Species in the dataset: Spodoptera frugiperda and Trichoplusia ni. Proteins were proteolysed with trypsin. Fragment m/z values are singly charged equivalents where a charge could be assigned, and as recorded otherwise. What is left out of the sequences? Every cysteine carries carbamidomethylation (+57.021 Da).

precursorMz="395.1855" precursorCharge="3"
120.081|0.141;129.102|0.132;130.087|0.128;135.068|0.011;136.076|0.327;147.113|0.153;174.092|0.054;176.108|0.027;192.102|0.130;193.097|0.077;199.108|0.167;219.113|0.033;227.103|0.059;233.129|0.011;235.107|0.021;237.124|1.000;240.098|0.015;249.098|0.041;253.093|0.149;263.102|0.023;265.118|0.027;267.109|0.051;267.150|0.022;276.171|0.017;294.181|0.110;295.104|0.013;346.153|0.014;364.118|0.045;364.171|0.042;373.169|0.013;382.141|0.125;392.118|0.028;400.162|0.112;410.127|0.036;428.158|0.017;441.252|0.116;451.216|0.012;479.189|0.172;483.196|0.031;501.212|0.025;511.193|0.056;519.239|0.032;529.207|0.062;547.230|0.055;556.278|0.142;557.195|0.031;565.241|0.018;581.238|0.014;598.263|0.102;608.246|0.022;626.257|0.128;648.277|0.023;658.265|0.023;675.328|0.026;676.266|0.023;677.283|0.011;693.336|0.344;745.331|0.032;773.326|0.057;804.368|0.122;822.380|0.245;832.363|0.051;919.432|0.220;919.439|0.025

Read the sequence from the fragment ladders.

With m/z 395.1855 and charge 3+, the precursor has a neutral mass of 1182.535 Da.

The y series is read from the C-terminus and starts from water plus a proton (19.018):
y1 147.113: +128.095 = K
y2 294.181: +147.068 = F
y3 441.252: +147.071 = F
y4 556.278: +115.026 = D
y5 693.336: +137.058 = H
y6 822.380: +129.044 = E
y7 919.432: +97.052 = P
Delta mass, final y ion to intact peptide (MH+): 264.11 = possibly T + Y (order not shown)

Partial sequence: {264.11}PEHDFFK.

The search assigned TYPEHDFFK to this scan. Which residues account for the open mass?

TY accounts for the 264.11 gap (calc. 264.111).
The whole peptide comes to 1182.535 Da, against 1182.535 measured.

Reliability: 99%
Explained peaks: 120.081 (Imm-F) | 129.102 (y1-18) | 130.087 (y1-17) | 136.076 (Imm-Y) | 147.113 (y1) | 199.108 (int. PE-28) | 227.103 (int. PE) | 235.107 (int. DF-28) | 237.124 (a2) | 249.098 (int. EH-18) | 253.093 (int. HD) | 263.102 (int. DF) | 265.118 (b2) | 267.109 (int. EH) | 276.171 (y2-18) | 294.181 (y2) | 400.162 (int. HDF) | 441.252 (y3) | 451.216 (y7-18(2+)) | 479.189 (int. PEHD) | 529.207 (int. EHDF) | 547.230 (int. HDFF) | 556.278 (y4) | 626.257 (int. PEHDF) | 675.328 (y5-18) | 693.336 (y5) | 773.326 (int. PEHDFF) | 804.368 (y6-18) | 822.380 (y6) | 919.432 (y7)